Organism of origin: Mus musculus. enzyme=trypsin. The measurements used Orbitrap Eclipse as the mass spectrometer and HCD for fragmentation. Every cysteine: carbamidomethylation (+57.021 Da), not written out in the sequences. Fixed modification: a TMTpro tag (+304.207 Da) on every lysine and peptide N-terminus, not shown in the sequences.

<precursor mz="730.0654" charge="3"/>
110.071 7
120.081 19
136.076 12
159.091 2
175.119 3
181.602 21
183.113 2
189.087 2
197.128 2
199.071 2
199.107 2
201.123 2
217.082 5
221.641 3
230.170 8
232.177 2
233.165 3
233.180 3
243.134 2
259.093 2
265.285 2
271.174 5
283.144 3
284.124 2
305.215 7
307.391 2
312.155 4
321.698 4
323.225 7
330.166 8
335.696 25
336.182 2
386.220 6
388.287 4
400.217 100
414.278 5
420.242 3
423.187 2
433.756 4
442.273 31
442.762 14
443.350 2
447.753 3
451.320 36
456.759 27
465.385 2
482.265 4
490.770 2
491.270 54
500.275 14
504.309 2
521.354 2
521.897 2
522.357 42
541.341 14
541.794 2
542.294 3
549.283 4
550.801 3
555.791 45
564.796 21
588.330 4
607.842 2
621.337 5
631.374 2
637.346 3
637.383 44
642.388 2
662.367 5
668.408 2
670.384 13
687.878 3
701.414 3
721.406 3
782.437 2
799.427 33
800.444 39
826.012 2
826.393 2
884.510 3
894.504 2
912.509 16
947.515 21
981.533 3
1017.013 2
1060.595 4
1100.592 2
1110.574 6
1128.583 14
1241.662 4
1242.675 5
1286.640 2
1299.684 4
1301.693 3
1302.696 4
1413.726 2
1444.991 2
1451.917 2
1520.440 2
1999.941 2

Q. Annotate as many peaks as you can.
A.
451.320  y1
522.357  y2
637.383  y3
800.444  y4
947.515  y5
1060.595  y6
442.273  b1
221.641  b1++
541.341  b2
271.174  b2++
670.384  b3
335.696  b3++
799.427  b4
400.217  b4++
912.509  b5
456.759  b5++
500.275  b6++
1128.583  b7
564.796  b7++
1241.662  b8
621.337  b8++
782.437  y4-H2O
894.504  b5-H2O
447.753  b5-H2O++
981.533  b6-H2O
491.270  b6-H2O++
1110.574  b7-H2O
555.791  b7-H2O++
414.278  a1
642.388  a3
884.510  a5
1100.592  a7
183.113  IS-H2O internal
189.087  SE-CO internal
199.071  SE-H2O internal
201.123  IS internal
217.082  SE internal
243.134  EI internal
259.093  EE internal
312.155  EIS-H2O internal
330.166  EIS internal
110.071  Imm-H
120.081  Imm-F
136.076  Imm-Y
305.215  intact tag
1242.675  b8 iso1

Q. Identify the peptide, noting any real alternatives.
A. HVEEISELFYDAK
Assignment confidence: 99%
Alternative assignments: none close

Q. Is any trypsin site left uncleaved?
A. Missed cleavages: none.

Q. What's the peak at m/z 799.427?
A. The peak at m/z 799.427 comes from b4, that is, the first 4 residues (HVEE), charge 1+.

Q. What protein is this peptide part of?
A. RuvB-like 1 (Ruvbl1, P60122), residues 429 to 441.

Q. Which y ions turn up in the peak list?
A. y1, y2, y3, y4, y5 and y6.